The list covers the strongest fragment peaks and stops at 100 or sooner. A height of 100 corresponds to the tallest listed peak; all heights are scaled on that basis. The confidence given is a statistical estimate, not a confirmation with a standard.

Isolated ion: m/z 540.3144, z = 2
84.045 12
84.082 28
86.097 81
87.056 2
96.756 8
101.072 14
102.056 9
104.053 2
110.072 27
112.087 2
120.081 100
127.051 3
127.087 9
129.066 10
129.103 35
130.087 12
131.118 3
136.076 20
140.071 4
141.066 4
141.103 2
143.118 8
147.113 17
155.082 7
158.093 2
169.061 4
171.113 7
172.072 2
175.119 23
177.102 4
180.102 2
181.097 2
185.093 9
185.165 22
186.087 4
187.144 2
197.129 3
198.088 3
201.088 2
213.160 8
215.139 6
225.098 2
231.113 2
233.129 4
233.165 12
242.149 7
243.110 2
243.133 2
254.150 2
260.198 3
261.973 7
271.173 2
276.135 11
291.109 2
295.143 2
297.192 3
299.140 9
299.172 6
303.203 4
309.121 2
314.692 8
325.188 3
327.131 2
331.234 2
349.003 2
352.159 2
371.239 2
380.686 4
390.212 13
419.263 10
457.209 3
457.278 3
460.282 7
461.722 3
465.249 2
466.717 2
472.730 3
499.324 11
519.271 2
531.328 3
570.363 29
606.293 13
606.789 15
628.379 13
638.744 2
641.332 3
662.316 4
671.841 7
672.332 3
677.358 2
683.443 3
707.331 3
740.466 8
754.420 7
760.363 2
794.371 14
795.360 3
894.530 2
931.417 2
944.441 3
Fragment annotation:
147.113: y1 +K
303.203: y3 +GV
499.324: y5 +PV
570.363: y6 +A
683.443: y7 +I
740.466: y8 +G
419.263: y9^2 +P
894.530: y10 +G
186.087: b2 +AN
243.110: b3 +G
129.103: y1-H2O
130.087: y1-NH3
169.061: b2-NH3
225.098: b3-H2O
158.093: a2
242.149: internal-GIA
254.150: internal-PVG
325.188: internal-GPGI
84.082: K-NH3 immonium
86.097: L/I immonium
87.056: N immonium
Sequence: ANGPGIAPVGVK
Certainty: very strong
Next best: none
Modifications: none
Elemental formula: C48H82N14O14
Calculated monoisotopic mass: 1078.6135 Da
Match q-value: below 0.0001
Source protein: Calponin-homology (CH) domain-containing protein (TRIADDRAFT_62084, B3SCS9)
Residues the ladder does not order: A1-N2, P8-V9, G10-V11
Apparently also in the isolation window: AGFLQGIHSTTDSQR (3+), giving b2 129.066, y1 175.119, b3 276.135, y3 390.212, y6 707.331, y8 931.417

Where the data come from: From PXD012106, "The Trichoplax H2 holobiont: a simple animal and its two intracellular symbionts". Source organism: Trichoplax sp. H2. Sample details: material: whole animals. The peptides result from digestion with trypsin. Spectra were acquired by HCD fragmentation; the instrument was Q Exactive.